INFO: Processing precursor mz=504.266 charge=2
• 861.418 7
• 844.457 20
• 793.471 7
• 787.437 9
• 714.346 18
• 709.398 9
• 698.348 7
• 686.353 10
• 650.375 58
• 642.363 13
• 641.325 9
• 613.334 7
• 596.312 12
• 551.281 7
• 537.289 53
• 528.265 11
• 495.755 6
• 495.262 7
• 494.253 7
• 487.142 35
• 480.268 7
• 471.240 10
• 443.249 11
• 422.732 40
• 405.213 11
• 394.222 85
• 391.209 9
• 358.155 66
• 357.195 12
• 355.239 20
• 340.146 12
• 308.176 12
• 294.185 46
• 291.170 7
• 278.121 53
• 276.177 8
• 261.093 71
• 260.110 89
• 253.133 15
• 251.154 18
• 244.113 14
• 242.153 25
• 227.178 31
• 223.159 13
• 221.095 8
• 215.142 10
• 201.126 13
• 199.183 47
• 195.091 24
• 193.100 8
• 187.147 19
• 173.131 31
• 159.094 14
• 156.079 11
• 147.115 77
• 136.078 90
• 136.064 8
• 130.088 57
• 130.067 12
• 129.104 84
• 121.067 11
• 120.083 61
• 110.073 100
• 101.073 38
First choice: YGHLGWFK (0.99)
Mods: none
Theoretical neutral mass: 1006.5025 Da
Cleavages seen: 7 of 7
Residues whose order the peaks leave open: none
What each peak is: 147.115 (y1); 294.185 (y2); 480.268 (y3); 537.289 (y4); 650.375 (y5); 787.437 (y6); 394.222 (y6²⁺); 844.457 (y7); 422.732 (y7²⁺); 221.095 (b2); 358.155 (b3); 471.240 (b4); 528.265 (b5); 714.346 (b6); 861.418 (b7); 129.104 (y1-H2O); 130.088 (y1-NH3); 276.177 (y2-H2O); 340.146 (b3-H2O); 193.100 (a2); 443.249 (a4); 686.353 (a6); 495.262 (parent-H2O²⁺); 495.755 (parent-NH3²⁺); 195.091 (internal GH); 223.159 (internal HL-CO); 244.113 (internal GW); 251.154 (internal HL); 308.176 (internal GHL); 357.195 (internal LGW); 110.073 (immonium H); 120.083 (immonium F); 136.078 (immonium Y); 159.094 (immonium W)

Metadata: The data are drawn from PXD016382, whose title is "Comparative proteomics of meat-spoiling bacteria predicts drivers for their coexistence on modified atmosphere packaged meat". Experimental condition: material: bacterial cells; medium: meat simulation medium; time: exponential growth phase. Peptides were generated by digestion with trypsin. The measurements used Q Exactive HF-X as the mass spectrometer and HCD for fragmentation.